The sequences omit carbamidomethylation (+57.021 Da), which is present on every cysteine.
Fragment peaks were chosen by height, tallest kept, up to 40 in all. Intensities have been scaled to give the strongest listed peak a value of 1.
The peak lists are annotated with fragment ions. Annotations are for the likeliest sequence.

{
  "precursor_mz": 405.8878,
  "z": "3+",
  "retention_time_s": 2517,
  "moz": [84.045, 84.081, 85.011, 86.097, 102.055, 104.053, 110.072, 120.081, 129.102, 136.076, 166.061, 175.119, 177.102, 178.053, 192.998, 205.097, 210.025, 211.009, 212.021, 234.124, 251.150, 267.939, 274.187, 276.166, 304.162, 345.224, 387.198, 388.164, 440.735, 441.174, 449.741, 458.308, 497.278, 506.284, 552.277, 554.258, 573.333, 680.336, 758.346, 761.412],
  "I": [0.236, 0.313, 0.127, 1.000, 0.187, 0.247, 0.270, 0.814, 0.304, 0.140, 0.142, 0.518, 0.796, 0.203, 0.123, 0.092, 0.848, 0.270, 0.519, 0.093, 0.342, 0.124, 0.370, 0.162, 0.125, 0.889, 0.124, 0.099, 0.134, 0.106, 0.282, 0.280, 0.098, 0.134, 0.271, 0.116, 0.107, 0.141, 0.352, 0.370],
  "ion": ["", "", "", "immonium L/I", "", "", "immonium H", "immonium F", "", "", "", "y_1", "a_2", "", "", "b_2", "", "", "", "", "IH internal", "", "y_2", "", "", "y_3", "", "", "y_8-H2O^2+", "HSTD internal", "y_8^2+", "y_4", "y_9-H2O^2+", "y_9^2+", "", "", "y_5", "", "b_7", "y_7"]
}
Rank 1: GFIHSTDLAVR 99%
Precursor error: +0.7 ppm; Explained intensity: 59%; Cleavages seen: 8 of 10; Source protein: Zinc finger protein 266 (ZNF266, Q14584); Organism: Homo sapiens

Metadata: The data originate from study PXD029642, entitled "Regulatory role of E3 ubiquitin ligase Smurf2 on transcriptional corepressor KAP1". Material from Homo sapiens was analysed. The study asks how the E3 ubiquitin ligase SMURF2 binds, ubiquitinates and regulates the transcriptional corepressor KAP1. FLAG-KAP1 was co-expressed in HEK293T cells with wild-type SMURF2, catalytically inactive SMURF2 (CG) or an empty MYC vector. FLAG-KAP1 complexes were immunoprecipitated and analysed by mass spectrometry to define the KAP1 interactome and its ubiquitination. Experimental condition: strain: HEK293T; material: cells; genotype: FLAG-KAP1 overexpression. Proteins were cut into peptides with trypsin. Spectra were acquired by HCD fragmentation; the instrument was Q Exactive.